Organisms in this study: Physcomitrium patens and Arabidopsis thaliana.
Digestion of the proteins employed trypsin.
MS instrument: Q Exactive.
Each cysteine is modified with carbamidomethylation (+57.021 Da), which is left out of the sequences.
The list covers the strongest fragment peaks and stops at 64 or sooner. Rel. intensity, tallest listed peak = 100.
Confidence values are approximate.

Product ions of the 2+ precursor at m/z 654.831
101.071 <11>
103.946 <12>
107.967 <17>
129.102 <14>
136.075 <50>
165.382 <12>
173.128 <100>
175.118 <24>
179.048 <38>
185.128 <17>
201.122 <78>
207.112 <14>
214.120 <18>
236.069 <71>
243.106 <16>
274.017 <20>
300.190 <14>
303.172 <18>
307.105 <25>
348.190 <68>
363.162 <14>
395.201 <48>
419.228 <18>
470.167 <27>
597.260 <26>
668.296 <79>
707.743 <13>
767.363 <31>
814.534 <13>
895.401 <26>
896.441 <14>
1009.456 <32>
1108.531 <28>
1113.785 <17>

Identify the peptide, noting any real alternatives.
TVVNQVASN(+0.98)GYR
Confidence: firm
Competing matches: nothing close

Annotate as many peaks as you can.
101.071 imm(Q), 136.075 imm(Y), 173.128 a(2), 175.118 y(1), 201.122 b(2), 243.106 int. NQ, 300.190 b(3), 395.201 y(3), 597.260 y(5), 668.296 y(6), 767.363 y(7), 896.441 b(9)-H2O, 1009.456 y(9), 1108.531 y(10)

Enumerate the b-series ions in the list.
b2 and b3.